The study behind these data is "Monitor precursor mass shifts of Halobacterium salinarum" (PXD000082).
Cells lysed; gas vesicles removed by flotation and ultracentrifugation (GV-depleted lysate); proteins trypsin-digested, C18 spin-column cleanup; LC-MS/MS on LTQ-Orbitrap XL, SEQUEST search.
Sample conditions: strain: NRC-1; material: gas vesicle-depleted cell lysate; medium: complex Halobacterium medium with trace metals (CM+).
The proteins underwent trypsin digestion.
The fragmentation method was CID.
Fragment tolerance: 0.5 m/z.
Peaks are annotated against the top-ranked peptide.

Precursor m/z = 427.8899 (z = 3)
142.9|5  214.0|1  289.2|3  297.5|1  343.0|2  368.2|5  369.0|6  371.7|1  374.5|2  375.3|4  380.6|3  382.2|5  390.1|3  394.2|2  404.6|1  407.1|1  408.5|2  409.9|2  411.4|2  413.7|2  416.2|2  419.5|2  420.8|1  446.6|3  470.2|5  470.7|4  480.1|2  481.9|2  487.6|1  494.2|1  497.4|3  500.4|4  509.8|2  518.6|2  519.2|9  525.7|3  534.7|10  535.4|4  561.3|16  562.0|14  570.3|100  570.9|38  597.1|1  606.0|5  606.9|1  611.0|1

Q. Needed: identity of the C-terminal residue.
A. Arginine (R).

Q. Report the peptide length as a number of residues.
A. The peptide has 13 residues.

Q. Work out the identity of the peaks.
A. 142.9 b2+, 289.2 y3+, 382.2 b8++, 390.1 y4+, 470.2 y9++, 497.4 b10++, 519.2 y5+, 534.7 y10++, 561.3 y11-H2O++, 570.3 y11++, 606.0 y12++

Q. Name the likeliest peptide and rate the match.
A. AAAEIHAVETGGR
Certainty: very strong
Other possibilities: none close